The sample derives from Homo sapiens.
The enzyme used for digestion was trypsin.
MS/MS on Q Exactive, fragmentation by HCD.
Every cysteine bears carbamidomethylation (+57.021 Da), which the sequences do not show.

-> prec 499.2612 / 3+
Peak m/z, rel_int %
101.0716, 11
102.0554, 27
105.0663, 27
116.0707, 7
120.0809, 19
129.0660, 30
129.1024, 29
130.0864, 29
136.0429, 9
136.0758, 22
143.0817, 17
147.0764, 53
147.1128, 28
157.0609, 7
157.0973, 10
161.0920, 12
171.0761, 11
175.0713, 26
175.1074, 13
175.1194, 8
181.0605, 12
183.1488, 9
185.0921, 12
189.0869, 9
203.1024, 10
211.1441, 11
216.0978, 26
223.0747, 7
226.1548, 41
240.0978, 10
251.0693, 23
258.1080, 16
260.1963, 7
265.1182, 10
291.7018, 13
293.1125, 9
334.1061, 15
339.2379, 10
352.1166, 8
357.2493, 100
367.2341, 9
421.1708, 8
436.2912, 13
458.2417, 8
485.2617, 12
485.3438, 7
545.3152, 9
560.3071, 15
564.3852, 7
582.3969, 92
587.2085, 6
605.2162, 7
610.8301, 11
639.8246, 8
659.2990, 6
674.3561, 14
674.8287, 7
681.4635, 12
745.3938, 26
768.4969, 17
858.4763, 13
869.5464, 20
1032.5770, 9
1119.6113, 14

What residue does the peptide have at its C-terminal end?
The residue is lysine (K).

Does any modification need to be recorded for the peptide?
Yes, namely dioxidation on M6.

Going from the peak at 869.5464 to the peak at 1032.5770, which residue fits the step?
The two peaks differ by 163.0306; this matches methionine (M) with dioxidation, residue mass 163.0303.

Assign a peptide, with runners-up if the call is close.
SSTTSM[Dioxidation]TSVPKPLK (confidence 0.90)

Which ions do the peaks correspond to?
147.1128	y1 +K
260.1963	y2 +L
357.2493	y3 +P
485.3438	y4 +K
582.3969	y5 +P
291.7018	y5 2+
681.4635	y6 +V
768.4969	y7 +S
869.5464	y8 +T
1032.5770	y9 +M[Dioxidation]
1119.6113	y10 +S
560.3071	y10 2+
610.8301	y11 2+ +T
175.0713	b2 +SS
129.1024	y1-H2O
130.0864	y1-NH3
339.2379	y3-H2O
157.0609	b2-H2O
258.1080	b3-H2O
147.0764	a2
161.0920	internal ST-CO
171.0761	internal ST-H2O
175.1074	internal TT-CO
183.1488	internal PL-CO
185.0921	internal TT-H2O
189.0869	internal ST
203.1024	internal TT
211.1441	internal PL
223.0747	internal SM[Dioxidation]-CO
226.1548	internal PK
251.0693	internal SM[Dioxidation]
334.1061	internal TSM[Dioxidation]-H2O
352.1166	internal TSM[Dioxidation]
436.2912	internal PKPL

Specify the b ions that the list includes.
b2.